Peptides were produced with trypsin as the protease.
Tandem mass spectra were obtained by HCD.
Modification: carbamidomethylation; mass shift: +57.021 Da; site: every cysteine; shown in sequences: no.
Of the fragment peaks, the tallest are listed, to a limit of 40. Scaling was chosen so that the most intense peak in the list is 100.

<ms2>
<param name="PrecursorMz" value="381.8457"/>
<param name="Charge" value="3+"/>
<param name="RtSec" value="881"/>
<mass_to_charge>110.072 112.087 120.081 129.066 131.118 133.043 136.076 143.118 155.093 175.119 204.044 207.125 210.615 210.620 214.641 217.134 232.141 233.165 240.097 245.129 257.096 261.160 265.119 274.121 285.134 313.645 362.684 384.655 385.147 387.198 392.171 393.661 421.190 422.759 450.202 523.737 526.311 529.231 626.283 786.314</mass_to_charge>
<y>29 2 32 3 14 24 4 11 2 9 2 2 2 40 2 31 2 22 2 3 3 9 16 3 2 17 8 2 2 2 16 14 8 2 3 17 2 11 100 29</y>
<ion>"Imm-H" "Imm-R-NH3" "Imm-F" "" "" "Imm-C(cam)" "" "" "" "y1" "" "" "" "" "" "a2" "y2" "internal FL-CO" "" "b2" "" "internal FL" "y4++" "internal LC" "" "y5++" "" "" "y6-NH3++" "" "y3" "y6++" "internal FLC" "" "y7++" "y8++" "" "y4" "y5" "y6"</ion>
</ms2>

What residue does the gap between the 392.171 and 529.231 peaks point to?
For a gap of 137.060, the match is histidine (H), with residue mass 137.059.

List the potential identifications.
PFLCPHCGR
Reliability: very high, 99%

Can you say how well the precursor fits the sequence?
Error +3.4 ppm vs. calculated m/z 381.8444.

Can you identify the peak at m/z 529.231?
Ion: y4. m/z: 529.231. Corresponds to the last 4 residues (HCGR), charge 1+.